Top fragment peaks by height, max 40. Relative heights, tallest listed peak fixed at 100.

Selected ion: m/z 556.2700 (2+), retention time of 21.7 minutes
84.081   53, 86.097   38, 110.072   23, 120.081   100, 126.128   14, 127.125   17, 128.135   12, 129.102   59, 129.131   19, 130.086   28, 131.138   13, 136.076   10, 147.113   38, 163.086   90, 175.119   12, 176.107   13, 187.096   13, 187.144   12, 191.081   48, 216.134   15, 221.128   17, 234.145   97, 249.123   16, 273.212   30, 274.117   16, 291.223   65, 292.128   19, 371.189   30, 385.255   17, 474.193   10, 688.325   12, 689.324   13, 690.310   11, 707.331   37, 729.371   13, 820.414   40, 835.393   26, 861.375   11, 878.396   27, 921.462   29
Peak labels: {"147.113": "y1 +K", "234.145": "y2 +S", "707.331": "y6", "820.414": "y7 +I", "921.462": "y8 +T", "191.081": "b1 +[Carbamyl]-F", "292.128": "b2 +T", "878.396": "b7", "129.102": "y1-H2O", "130.086": "y1-NH3", "216.134": "y2-H2O", "689.324": "y6-H2O", "690.310": "y6-NH3", "274.117": "b2-H2O", "861.375": "b7-NH3", "163.086": "a1", "474.193": "internal-SRDD", "84.081": "imm(K-NH3)", "86.097": "imm(L/I)", "120.081": "imm(F)"}
Sequences that fit:
1. [Carbamyl]-FTISRDDSK - high
PTMs: carbamylation on the N-terminus
Elemental formula: C46H74N14O18
Theoretical neutral mass: 1110.5306 Da
Error: -4.6 ppm
Bond coverage: 5 of 8
Measured neutral mass: 1110.525 Da
Stretches of unproven order: S4-D7

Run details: Taxon: Homo sapiens. Experimental condition: material: lung tissue; clinical group: adjacent non-tumor lung; method: label-free LC-MS/MS, Q Exactive, basic reversed-phase fractionation; fraction: bRPLC fraction 04. The digestion used trypsin. Fragmentation was done with HCD.